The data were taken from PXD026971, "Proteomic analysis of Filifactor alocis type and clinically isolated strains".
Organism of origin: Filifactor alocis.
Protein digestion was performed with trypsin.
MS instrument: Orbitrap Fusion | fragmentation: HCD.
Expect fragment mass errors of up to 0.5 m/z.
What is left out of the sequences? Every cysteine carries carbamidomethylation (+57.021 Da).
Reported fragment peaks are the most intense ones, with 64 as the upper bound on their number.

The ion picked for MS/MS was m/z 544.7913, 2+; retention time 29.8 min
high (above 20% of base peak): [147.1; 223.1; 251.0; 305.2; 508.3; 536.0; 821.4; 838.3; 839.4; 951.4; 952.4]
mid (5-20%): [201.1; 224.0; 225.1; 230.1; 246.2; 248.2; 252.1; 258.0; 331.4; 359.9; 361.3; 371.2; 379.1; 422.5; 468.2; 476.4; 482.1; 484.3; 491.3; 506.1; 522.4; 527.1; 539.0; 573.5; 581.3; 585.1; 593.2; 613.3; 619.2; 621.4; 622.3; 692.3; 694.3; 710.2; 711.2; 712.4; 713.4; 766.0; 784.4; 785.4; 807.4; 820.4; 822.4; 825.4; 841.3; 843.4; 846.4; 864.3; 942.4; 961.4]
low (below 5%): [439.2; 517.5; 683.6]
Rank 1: HLQELYGTK
Assignment confidence: 99%
Other possibilities: none found
Mods: none
Chemical formula: C49H77N13O15
Calculated monoisotopic mass: 1087.5662 Da
From protein: Peptidase M16 inactive domain protein (HMPREF0389_00298, D6GRU2)
Position in protein: 66-74
Species: Filifactor alocis
Measured neutral mass: 1087.568 Da
Order not fixed by the main ion series: none
Identified fragments: y1 = 147.1, y2 = 248.2, y3 = 305.2, y4 = 468.2, y5 = 581.3, y6 = 710.2, y7 = 838.3, y8 = 951.4, y8^2 = 476.4, b2 = 251.0, b3 = 379.1, b4 = 508.3, b5 = 621.4, b6 = 784.4, b7 = 841.3, b8 = 942.4, y2-18 = 230.1, y6-18 = 692.3, y7-18 = 820.4, y7-17 = 821.4, b3-18 = 361.3, b4-17 = 491.3, a2 = 223.1, prec-18^2 = 536.0, b5 13C = 622.3, y6 13C = 711.2, b6 13C = 785.4, y7-17 13C = 822.4, y7 13C = 839.4, y8 13C = 952.4